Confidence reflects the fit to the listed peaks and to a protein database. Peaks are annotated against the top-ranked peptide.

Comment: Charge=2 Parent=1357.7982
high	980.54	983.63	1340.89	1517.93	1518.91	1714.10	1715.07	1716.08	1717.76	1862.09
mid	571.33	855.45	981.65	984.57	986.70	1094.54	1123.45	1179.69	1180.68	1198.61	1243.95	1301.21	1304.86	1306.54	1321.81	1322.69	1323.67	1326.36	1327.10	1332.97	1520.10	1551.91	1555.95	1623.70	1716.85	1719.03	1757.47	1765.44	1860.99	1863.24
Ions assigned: y5 571.33, y9 980.54, y9 iso1 981.65, b9-H2O 983.63, b11-H2O 1179.69, b11-NH3 1180.68, y24++ 1301.21, y12 1321.81, y14 1517.93, y14 iso1 1518.91, y16 1714.10, y17 1860.99
Candidate peptides:
1. IVLELGQTFPVPVEVLPQAISPVLR (prob. 0.90)
Modifications: none
Precursor error: +1.3 ppm
Bonds covered: 7 of 24
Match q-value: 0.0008
Protein match: ribose-5-phosphate isomerase (KP509_19G031100, A0A8T2SIX5)
Neutral mass: 2713.582 Da
Stretches of unproven order: V2-T8, P10-V11, P12-V13, E14-L16, P17-I20, S21-R25

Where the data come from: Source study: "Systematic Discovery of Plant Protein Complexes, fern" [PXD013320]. The sample originates from Ceratopteris richardii. Conditions of this sample: run type: fraction series; material: frond extract; extract: native extract, size exclusion chromatography. Proteolytic enzyme: trypsin. The mass spectrometer was Orbitrap Fusion. Fragment tolerance: 0.5 m/z.